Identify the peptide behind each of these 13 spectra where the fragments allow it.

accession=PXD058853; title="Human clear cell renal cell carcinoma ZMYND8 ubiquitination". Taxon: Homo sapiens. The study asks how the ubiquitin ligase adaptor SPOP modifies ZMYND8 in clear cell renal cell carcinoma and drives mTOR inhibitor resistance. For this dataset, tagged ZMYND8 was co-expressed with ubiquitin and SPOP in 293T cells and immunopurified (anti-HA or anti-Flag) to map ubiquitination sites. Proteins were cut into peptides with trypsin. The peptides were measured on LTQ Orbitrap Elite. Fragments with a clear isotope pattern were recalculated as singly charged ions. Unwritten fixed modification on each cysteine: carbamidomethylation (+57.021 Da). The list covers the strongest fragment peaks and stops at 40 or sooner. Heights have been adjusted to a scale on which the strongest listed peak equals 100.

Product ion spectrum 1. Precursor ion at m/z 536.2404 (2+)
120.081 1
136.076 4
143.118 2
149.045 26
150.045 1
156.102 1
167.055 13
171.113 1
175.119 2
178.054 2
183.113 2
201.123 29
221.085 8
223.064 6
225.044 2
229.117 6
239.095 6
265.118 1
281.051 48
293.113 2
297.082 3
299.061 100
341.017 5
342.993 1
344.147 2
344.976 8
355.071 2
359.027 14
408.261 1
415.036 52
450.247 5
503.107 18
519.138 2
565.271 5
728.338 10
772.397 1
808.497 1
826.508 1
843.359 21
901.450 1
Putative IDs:
#1 DLDYDFQR: secure
Labelled peaks:
immonium F	120.081
immonium Y	136.076
y1	175.119
a2	201.123
b2	229.117
b3	344.147
y3	450.247
y4	565.271
y5	728.338
y6	843.359

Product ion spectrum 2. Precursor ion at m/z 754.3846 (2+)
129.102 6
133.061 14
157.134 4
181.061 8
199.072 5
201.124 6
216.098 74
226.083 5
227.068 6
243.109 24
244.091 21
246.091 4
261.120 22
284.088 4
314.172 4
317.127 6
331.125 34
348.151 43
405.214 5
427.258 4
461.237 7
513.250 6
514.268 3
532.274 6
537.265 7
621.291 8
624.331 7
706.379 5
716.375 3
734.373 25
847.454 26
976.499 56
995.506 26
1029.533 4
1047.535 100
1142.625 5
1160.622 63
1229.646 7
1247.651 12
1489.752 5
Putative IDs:
#1 KFESEILEAISQN: secure
Labelled peaks:
y1	133.061
internal IS	201.124
internal SQ	216.098
y2-H2O	243.109
y2-NH3	244.091
y2	261.120
internal LEA	314.172
y3-NH3	331.125
y3	348.151
b3	405.214
internal ILEA	427.258
y4	461.237
y5-H2O	514.268
y5	532.274
b5	621.291
b11(2+)	624.331
a6	706.379
b6	734.373
b7	847.454
b8	976.499
b9-H2O	1029.533
b9	1047.535
b10	1160.622
b11-H2O	1229.646
b11	1247.651

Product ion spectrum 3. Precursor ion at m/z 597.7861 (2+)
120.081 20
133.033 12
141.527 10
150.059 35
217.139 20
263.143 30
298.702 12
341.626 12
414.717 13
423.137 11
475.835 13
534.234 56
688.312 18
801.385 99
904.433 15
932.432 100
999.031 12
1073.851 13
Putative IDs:
#1 RFDDPGLMLM: secure
Labelled peaks:
immonium F	120.081
y1	150.059
y2	263.143
b4	534.234
b6	688.312
b7	801.385
a8	904.433
b8	932.432

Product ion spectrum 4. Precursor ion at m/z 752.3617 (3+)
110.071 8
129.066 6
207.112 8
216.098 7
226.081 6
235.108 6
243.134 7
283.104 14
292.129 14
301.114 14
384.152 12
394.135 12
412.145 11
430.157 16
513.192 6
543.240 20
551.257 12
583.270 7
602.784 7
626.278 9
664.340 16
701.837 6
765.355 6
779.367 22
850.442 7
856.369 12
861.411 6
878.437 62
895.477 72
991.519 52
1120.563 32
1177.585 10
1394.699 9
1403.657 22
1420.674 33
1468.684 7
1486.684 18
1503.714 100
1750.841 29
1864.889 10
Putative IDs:
#1 SFGVNPDGSPSSLDPPEHLFR: probable
Labelled peaks:
immonium H	110.071
a2	207.112
b2	235.108
b3	292.129
internal NPDG	384.152
y7	895.477
y12	1394.699
y16	1750.841
y17	1864.889

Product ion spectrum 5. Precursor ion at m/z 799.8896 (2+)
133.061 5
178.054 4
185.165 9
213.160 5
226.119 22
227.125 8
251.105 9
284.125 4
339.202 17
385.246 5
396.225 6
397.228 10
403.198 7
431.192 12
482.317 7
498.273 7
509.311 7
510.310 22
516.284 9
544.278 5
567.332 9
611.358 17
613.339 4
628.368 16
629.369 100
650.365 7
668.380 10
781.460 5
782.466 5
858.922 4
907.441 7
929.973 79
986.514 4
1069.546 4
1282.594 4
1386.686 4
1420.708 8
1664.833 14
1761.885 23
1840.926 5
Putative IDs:
#1 LLEPICDADPSALAN: uncertain
Labelled peaks:
y1	133.061
b12	1282.594

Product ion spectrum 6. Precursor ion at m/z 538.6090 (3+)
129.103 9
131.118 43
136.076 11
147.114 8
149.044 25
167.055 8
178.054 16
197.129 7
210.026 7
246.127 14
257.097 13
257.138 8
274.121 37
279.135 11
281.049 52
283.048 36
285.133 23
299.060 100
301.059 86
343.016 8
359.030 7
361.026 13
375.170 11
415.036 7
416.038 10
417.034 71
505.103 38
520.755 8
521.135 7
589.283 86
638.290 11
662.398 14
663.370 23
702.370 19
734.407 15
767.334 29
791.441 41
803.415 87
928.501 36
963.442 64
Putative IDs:
#1 SDHLNAEIAGGTITSK: probable
Labelled peaks:
y1-H2O	129.103
y1	147.114
b6	638.290
y7	663.370
y8	734.407
b7	767.334

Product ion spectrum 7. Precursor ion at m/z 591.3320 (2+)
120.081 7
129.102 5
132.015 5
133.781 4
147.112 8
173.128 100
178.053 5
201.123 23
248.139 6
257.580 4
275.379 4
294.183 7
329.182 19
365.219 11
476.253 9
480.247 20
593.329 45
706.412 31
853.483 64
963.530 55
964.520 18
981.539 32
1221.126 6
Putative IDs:
#1 SLQFIIDAFK: secure
Labelled peaks:
immonium F	120.081
y1-H2O	129.102
y1	147.112
a2	173.128
b2	201.123
y2	294.183
b3	329.182
y3	365.219
b4	476.253
y4	480.247
y5	593.329
y6	706.412
y7	853.483
y8-H2O	963.530
y8-NH3	964.520
y8	981.539

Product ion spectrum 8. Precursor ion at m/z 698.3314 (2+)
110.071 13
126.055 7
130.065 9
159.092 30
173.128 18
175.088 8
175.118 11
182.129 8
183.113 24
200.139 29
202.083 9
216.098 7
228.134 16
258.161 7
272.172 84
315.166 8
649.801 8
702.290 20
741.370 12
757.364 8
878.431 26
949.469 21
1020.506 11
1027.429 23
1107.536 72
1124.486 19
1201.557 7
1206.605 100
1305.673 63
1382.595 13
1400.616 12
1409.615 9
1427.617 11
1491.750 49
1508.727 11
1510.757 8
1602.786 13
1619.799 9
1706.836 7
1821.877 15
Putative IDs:
#1 PPPMPPMNFDPR: favoured
Labelled peaks:
y1	175.118
y2	272.172
y11(2+)	649.801
b10	1124.486
y10	1201.557

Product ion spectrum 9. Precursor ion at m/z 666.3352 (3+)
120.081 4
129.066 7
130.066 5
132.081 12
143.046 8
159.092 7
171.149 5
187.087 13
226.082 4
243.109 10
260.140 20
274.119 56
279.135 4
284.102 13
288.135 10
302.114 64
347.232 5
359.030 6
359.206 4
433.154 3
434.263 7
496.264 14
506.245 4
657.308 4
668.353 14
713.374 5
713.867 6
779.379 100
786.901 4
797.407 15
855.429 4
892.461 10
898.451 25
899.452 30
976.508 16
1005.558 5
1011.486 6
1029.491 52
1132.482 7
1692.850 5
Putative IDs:
#1 TWQNFDSLLIPADHPSR: probable
Labelled peaks:
immonium F	120.081
immonium W	159.092
a2	260.140
b2	288.135
y3	359.206
y4	496.264
y7	779.379
y15(2+)	855.429
y8	892.461
y9	1005.558
y15-NH3	1692.850

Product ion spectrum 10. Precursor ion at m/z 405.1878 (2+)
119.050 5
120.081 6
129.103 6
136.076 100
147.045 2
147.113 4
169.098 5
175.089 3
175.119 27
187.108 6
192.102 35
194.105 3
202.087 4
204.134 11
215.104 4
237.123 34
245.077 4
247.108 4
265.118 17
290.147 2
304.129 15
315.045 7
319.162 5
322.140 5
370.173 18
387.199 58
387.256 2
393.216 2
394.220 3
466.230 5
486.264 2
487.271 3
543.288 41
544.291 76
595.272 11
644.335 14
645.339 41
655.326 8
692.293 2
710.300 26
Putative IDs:
#1 VDEFDGK: probable
Labelled peaks:
immonium F	120.081
y1-H2O	129.103
y1	147.113
a2	187.108
y2	204.134
b2	215.104
y3	319.162
y4	466.230
y5	595.272
y6-H2O	692.293
y6	710.300

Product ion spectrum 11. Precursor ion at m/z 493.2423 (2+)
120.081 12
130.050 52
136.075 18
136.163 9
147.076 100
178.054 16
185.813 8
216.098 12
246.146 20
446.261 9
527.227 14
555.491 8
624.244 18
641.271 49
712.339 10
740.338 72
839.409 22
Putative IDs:
#1 HCLEVTVQ: favoured
Labelled peaks:
y1-NH3	130.050
y1	147.076
y2	246.146
y4	446.261
b6	740.338
b7	839.409

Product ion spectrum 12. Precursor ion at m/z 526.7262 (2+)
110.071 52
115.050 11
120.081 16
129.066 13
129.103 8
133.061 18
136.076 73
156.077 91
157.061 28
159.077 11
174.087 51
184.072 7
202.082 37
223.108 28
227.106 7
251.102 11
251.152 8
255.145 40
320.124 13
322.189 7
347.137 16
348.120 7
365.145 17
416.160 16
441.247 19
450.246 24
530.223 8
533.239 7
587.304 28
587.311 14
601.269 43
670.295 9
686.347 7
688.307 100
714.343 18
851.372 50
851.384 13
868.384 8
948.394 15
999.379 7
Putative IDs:
#1 NSYSCSVVH: secure
Labelled peaks:
immonium H	110.071
immonium Y	136.076
y1	156.077
a2	174.087
b2-H2O	184.072
b2	202.082
internal SY-CO	223.108
internal SY	251.102
y2	255.145
b3-H2O	347.137
b3-NH3	348.120
b3	365.145
y4	441.247
y6-H2O	670.295
y6	688.307
y7	851.372

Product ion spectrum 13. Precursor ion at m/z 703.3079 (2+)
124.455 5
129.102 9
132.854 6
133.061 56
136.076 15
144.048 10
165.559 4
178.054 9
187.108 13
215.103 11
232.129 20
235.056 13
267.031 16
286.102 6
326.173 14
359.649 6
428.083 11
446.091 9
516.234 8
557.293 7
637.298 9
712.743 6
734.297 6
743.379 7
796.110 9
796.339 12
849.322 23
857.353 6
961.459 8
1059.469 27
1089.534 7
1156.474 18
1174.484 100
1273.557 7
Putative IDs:
#1 GGSDDSSKDPIDVN: probable
Labelled peaks:
y1	133.061
y2-NH3	215.103
y2	232.129
internal DPI	326.173
y5	557.293
b8	734.297
b9	849.322
b11	1059.469
b12-H2O	1156.474
b12	1174.484
b13	1273.557